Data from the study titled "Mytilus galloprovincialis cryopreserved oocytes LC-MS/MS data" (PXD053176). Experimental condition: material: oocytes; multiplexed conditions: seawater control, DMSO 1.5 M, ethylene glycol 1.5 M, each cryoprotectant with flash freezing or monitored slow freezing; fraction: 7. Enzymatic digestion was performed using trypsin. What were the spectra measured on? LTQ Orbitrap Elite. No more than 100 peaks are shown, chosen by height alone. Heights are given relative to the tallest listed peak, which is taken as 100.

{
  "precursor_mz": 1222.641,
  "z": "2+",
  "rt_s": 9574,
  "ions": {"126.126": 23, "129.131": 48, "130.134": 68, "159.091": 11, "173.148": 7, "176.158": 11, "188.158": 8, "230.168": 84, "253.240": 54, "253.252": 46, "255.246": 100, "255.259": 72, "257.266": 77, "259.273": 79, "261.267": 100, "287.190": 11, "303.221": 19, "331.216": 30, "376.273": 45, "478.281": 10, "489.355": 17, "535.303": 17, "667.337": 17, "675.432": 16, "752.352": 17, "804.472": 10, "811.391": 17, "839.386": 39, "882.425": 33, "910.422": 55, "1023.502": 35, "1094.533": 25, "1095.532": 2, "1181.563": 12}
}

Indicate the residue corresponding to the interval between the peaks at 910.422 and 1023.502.
Peak-to-peak difference 113.080; matches leucine or isoleucine (L/I), residue mass 113.084.

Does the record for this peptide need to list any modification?
Yes. The peptide carries the following: a TMT 6/10/11-plex tag on the N-terminus, carbamidomethylation on C4 and a TMT 6/10/11-plex tag on K19.

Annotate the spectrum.
126.126 -> reporter, 129.131 -> reporter, 130.134 -> reporter, 159.091 -> imm W, 230.168 -> whole tag, 303.221 -> a1, 331.216 -> b1, 376.273 -> y1, 478.281 -> b2, 489.355 -> y2, 535.303 -> b3, 675.432 -> y3, 752.352 -> b5, 804.472 -> y4, 811.391 -> a6, 839.386 -> b6, 882.425 -> a7, 910.422 -> b7, 1023.502 -> b8, 1094.533 -> b9, 1095.532 -> b9 isotope, 1181.563 -> b10

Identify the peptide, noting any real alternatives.
[+229.1629]-TFGC[+57.0215]GSAIASSSLATEWIK[+229.1629]
Confidence: very strong

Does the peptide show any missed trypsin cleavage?
None were missed.

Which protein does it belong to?
Iron-sulfur cluster assembly enzyme ISCU (MGAL_10B042676, A0A8B6FDW2), residues 88 to 106.